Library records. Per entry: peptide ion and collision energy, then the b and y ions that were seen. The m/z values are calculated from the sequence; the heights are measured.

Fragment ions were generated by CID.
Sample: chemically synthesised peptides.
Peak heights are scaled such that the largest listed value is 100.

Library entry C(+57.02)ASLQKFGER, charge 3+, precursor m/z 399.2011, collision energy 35
- (175.119 | 5) <y1>
- (232.075 | 15) <b2>
- (254.629 | 15) <y4^2>
- (304.162 | 3) <y2>
- (319.107 | 21) <b3>
- (361.183 | 28) <y3>
- (382.706 | 18) <y6^2>
- (432.191 | 3) <b4>
- (439.248 | 18) <y7^2>
- (482.764 | 100) <y8^2>
- (508.251 | 36) <y4>
- (518.283 | 28) <y9^2>
- (560.250 | 8) <b5>
- (636.346 | 5) <y5>
- (688.345 | 5) <b6>

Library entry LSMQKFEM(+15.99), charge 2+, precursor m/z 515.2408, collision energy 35
- (166.053 | 27) <y1>
- (201.123 | 23) <b2>
- (295.096 | 5) <y2>
- (332.164 | 4) <b3>
- (349.663 | 2) <y5^2>
- (368.197 | 4) <b6^2>
- (415.183 | 100) <y6^2>
- (432.718 | 20) <b7^2>
- (442.164 | 16) <y3>
- (458.699 | 23) <y7^2>
- (460.222 | 20) <b4>
- (570.259 | 38) <y4>
- (588.317 | 5) <b5>
- (698.318 | 46) <y5>
- (735.386 | 12) <b6>
- (829.358 | 68) <y6>
- (864.428 | 48) <b7>
- (916.390 | 23) <y7>

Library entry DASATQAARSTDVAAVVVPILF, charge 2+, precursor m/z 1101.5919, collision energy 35
- (489.307 | 56) <y4>
- (588.376 | 58) <y5>
- (637.802 | 2) <b13^2>
- (673.321 | 4) <b14^2>
- (687.444 | 20) <y6>
- (708.839 | 16) <b15^2>
- (743.935 | 2) <y14^2>
- (758.374 | 31) <b16^2>
- (786.512 | 8) <y7>
- (807.908 | 48) <b17^2>
- (814.972 | 1) <y16^2>
- (857.549 | 39) <y8>
- (872.422 | 4) <b9>
- (905.968 | 3) <b19^2>
- (928.587 | 7) <y9>
- (929.525 | 4) <y18^2>
- (959.454 | 3) <b10>
- (962.510 | 12) <b20^2>
- (1019.052 | 30) <b21^2>
- (1027.655 | 2) <y10>
- (1044.078 | 3) <y21^2>
- (1060.502 | 5) <b11>
- (1142.682 | 1) <y11>
- (1175.529 | 5) <b12>
- (1274.597 | 22) <b13>
- (1345.634 | 14) <b14>
- (1416.671 | 21) <b15>
- (1486.863 | 2) <y14>
- (1515.740 | 68) <b16>
- (1614.808 | 100) <b17>
- (1713.877 | 90) <b18>

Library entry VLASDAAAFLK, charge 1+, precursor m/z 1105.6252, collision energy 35
- (371.229 | 10) <b4>
- (407.265 | 34) <y3>
- (478.302 | 43) <y4>
- (486.256 | 10) <b5>
- (549.340 | 37) <y5>
- (557.293 | 18) <b6>
- (620.377 | 100) <y6>
- (628.330 | 24) <b7>
- (699.367 | 55) <b8>
- (735.404 | 18) <y7>
- (822.436 | 38) <y8>
- (846.436 | 96) <b9>
- (893.473 | 54) <y9>
- (959.520 | 29) <b10>
- (1006.557 | 2) <y10>

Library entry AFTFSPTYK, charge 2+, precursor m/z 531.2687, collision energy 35
- (219.113 | 33) <b2>
- (320.160 | 22) <b3>
- (422.216 | 22) <y7^2>
- (508.277 | 22) <y4>
- (595.309 | 33) <y5>
- (742.377 | 33) <y6>
- (843.425 | 100) <y7>
- (915.425 | 11) <b8>

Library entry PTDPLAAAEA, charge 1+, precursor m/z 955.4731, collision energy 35
- (314.135 | 5) <b3>
- (411.187 | 3) <b4>
- (524.271 | 9) <b5>
- (595.309 | 20) <b6>
- (642.346 | 24) <y7>
- (666.346 | 49) <b7>
- (737.383 | 70) <b8>
- (757.373 | 3) <y8>
- (866.425 | 100) <b9>

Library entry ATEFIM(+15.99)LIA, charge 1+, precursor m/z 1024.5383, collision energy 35
- (463.258 | 1) <y4>
- (562.287 | 1) <b5>
- (709.323 | 4) <b6>
- (723.411 | 1) <y6>
- (822.407 | 32) <b7>
- (935.491 | 100) <b8>

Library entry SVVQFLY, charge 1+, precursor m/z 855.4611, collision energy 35
- (286.176 | 2) <b3>
- (414.235 | 5) <b4>
- (442.234 | 2) <y3>
- (561.303 | 37) <b5>
- (570.292 | 10) <y4>
- (669.361 | 12) <y5>
- (674.387 | 100) <b6>

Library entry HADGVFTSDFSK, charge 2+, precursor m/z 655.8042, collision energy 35
- (209.103 | 31) <b2>
- (234.145 | 7) <y2>
- (324.130 | 13) <b3>
- (364.672 | 1) <b7^2>
- (381.152 | 34) <b4>
- (480.220 | 38) <b5>
- (496.240 | 5) <y4>
- (539.235 | 1) <b10^2>
- (582.751 | 1) <b11^2>
- (583.272 | 11) <y5>
- (627.289 | 16) <b6>
- (684.320 | 16) <y6>
- (728.336 | 6) <b7>
- (815.368 | 2) <b8>
- (831.388 | 62) <y7>
- (930.395 | 44) <b9>
- (987.478 | 52) <y9>
- (1077.464 | 12) <b10>
- (1102.505 | 100) <y10>
- (1164.496 | 11) <b11>
- (1173.542 | 37) <y11>

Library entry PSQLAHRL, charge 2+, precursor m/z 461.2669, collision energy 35
- (132.102 | 2) <y1>
- (185.092 | 8) <b2>
- (288.203 | 25) <y2>
- (313.151 | 25) <b3>
- (369.224 | 12) <y6^2>
- (395.720 | 100) <b7^2>
- (412.741 | 48) <y7^2>
- (425.262 | 43) <y3>
- (426.235 | 34) <b4>
- (496.299 | 69) <y4>
- (497.272 | 26) <b5>
- (609.383 | 51) <y5>
- (634.331 | 12) <b6>
- (737.442 | 25) <y6>
- (790.432 | 8) <b7>
- (824.474 | 14) <y7>

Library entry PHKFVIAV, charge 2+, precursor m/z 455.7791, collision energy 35
- (189.123 | 21) <y2>
- (235.119 | 27) <b2>
- (302.207 | 5) <y3>
- (338.723 | 1) <y6^2>
- (361.721 | 21) <b6^2>
- (363.214 | 7) <b3>
- (397.240 | 100) <b7^2>
- (401.276 | 1) <y4>
- (407.253 | 37) <y7^2>
- (510.282 | 3) <b4>
- (548.344 | 2) <y5>
- (609.351 | 16) <b5>
- (676.439 | 28) <y6>
- (722.435 | 38) <b6>
- (793.472 | 10) <b7>
- (813.498 | 6) <y7>

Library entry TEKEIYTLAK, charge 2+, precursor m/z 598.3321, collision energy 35
- (218.150 | 4) <y2>
- (231.098 | 7) <b2>
- (331.234 | 4) <y3>
- (359.193 | 5) <b3>
- (432.282 | 8) <y4>
- (433.219 | 2) <b7^2>
- (483.287 | 100) <y8^2>
- (488.235 | 17) <b4>
- (489.761 | 4) <b8^2>
- (547.808 | 6) <y9^2>
- (708.429 | 33) <y6>
- (764.383 | 4) <b6>
- (837.472 | 63) <y7>
- (865.430 | 3) <b7>
- (965.567 | 36) <y8>
- (978.514 | 7) <b8>
- (1049.551 | 11) <b9>

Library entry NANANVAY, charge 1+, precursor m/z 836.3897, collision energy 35
- (300.130 | 3) <b3>
- (371.167 | 6) <b4>
- (466.230 | 3) <y4>
- (485.210 | 8) <b5>
- (537.267 | 3) <y5>
- (584.279 | 100) <b6>
- (651.310 | 6) <y6>
- (655.316 | 54) <b7>
- (722.347 | 2) <y7>